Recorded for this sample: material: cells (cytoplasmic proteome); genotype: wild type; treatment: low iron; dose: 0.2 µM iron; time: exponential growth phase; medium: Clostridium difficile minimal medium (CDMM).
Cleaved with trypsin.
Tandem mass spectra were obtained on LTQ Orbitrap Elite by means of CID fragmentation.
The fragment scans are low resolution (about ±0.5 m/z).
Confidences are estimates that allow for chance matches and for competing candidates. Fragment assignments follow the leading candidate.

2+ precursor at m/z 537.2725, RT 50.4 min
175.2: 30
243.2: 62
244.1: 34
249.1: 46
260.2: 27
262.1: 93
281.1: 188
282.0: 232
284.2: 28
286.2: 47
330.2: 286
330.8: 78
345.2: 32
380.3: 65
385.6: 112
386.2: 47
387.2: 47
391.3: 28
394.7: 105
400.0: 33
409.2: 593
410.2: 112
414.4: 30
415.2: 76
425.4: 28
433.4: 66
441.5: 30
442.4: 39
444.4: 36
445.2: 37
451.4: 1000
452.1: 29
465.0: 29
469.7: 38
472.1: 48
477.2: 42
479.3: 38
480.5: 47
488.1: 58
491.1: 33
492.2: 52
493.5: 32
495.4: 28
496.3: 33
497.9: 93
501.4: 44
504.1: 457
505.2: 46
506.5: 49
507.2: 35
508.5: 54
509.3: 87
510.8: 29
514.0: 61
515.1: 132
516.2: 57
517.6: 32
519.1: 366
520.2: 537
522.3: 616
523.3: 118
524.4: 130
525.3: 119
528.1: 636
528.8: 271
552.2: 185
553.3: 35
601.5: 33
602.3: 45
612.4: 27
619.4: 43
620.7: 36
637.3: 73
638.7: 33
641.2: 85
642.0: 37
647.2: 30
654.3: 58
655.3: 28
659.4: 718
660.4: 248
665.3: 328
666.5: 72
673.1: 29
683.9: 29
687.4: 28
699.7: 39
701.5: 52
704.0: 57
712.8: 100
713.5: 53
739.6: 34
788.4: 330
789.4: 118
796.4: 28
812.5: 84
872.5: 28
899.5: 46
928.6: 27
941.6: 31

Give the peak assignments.
* 175.2 = y1+
* 262.1 = y2+
* 286.2 = b3+
* 330.2 = y5++
* 394.7 = y6++
* 409.2 = y3+
* 410.2 = y3+ 13C
* 415.2 = b4+
* 451.4 = y7++
* 522.3 = y4+
* 523.3 = y4+ 13C
* 528.1 = prec-H2O++
* 552.2 = b5+
* 553.3 = b5+ 13C
* 659.4 = y5+
* 660.4 = y5+ 13C
* 665.3 = b6+
* 788.4 = y6+
* 789.4 = y6+ 13C
* 812.5 = b7+
* 899.5 = b8+

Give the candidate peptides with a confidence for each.
GDIEHIFSR - very strong, 99%